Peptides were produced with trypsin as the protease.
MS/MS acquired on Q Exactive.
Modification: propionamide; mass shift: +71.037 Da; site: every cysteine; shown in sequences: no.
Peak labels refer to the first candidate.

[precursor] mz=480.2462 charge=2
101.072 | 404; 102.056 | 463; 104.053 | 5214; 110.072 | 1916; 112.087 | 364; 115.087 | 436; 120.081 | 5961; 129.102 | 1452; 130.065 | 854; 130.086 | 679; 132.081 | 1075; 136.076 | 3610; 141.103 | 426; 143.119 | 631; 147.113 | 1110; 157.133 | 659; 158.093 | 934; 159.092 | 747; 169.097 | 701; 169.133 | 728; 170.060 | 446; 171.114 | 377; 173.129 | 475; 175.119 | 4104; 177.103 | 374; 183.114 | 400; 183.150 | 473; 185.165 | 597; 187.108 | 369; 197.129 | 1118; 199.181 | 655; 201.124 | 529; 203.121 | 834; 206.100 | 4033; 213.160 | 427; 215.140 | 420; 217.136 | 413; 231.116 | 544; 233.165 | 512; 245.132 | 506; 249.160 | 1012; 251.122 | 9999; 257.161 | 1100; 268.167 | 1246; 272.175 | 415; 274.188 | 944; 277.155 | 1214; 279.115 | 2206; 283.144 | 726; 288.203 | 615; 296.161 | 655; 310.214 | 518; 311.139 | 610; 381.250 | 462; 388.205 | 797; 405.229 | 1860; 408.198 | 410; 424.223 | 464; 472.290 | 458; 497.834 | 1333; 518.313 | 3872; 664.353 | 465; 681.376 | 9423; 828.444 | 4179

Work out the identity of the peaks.
175.119,y1
274.188,y2
405.229,y3
518.313,y4
681.376,y5
828.444,y6
279.115,b2
158.093,y1-NH3
257.161,y2-NH3
388.205,y3-NH3
664.353,y5-NH3
251.122,a2
203.121,int MV-CO
217.136,int LM-CO
231.116,int MV
245.132,int LM
249.160,int YL-CO
277.155,int YL
283.144,int FY-CO
311.139,int FY
408.198,int YLM
424.223,int FYL
104.053,M immonium
112.087,R-NH3 immonium
120.081,F immonium
136.076,Y immonium

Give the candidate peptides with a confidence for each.
MFYLMVR
Reliability: 0.99

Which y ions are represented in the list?
y1, y2, y3, y4, y5 and y6.